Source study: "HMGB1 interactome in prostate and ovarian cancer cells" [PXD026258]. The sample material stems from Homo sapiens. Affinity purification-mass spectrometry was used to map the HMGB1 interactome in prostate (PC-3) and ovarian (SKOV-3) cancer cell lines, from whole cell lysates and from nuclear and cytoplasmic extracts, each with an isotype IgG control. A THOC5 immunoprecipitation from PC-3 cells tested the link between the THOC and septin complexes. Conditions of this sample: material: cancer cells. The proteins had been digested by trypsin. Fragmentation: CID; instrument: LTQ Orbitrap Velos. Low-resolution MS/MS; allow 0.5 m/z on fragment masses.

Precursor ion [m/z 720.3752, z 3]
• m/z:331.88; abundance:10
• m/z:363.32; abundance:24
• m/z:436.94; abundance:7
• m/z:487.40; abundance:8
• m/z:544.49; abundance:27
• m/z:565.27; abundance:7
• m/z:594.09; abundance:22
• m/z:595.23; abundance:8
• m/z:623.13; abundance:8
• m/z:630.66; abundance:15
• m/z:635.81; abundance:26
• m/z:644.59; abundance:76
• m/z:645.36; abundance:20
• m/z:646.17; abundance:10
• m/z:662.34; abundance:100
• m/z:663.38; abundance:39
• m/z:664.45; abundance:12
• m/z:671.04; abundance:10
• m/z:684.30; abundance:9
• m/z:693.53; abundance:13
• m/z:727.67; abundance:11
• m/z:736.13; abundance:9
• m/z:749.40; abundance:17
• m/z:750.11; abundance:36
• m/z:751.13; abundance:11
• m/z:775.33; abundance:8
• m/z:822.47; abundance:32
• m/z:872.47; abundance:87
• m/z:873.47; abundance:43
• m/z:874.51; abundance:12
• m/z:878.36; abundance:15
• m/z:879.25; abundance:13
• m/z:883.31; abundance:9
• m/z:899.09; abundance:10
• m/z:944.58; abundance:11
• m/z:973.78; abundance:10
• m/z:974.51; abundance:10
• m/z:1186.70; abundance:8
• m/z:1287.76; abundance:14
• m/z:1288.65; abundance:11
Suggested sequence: SGMKIGRIEDVTPIPSDSTR (0.90)
PTMs: none; Theoretical neutral mass: 2158.1052 Da; Mass error: -0.7 ppm; Cleavages seen: 8 of 19; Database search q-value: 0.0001
Marked peaks: 331.88 = y6²⁺; 363.32 = y3; 436.94 = y8²⁺; 544.49 = b10²⁺; 565.27 = y5; 594.09 = b11²⁺; 644.59 = b12²⁺; 662.34 = y6; 663.38 = y6 13C; 684.30 = b13-H2O²⁺ or b13-NH3²⁺; 749.40 = b14²⁺; 775.33 = y7; 872.47 = y8; 873.47 = y8 13C; 878.36 = y16²⁺; 899.09 = b17²⁺; 944.58 = a9; 973.78 = y9; 1186.70 = b11; 1287.76 = b12; 1288.65 = b12 13C